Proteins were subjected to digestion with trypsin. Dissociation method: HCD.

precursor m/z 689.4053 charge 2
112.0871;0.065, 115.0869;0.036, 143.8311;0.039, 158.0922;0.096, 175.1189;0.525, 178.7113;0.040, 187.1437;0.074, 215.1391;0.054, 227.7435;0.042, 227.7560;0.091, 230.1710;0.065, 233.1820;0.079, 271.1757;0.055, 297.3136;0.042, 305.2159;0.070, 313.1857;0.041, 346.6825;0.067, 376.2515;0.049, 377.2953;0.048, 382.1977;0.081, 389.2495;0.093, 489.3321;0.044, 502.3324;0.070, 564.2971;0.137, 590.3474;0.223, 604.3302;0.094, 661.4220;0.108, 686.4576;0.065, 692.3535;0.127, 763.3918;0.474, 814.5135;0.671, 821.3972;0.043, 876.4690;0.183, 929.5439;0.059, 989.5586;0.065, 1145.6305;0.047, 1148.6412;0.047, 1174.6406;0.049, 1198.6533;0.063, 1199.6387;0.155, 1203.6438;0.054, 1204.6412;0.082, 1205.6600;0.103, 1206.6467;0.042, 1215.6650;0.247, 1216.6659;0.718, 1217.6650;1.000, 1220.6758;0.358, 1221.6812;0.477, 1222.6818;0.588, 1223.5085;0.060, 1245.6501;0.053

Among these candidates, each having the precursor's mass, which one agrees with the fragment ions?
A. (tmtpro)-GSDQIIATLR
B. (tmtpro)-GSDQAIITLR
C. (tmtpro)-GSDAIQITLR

(B)

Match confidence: 99%
Fragment assignments: 814.5135 = y7, 175.1189 = y1, 763.3918 = b5, 876.4690 = b6, 564.2971 = b3, 692.3535 = b4, 158.0922 = y1-NH3, 389.2495 = y3, 305.2159 = tag ion, 502.3324 = y4, 989.5586 = b7, 112.0871 = imm. R-NH3, 686.4576 = y6, 929.5439 = y8, 271.1757 = y2-NH3, 313.1857 = int(QAI)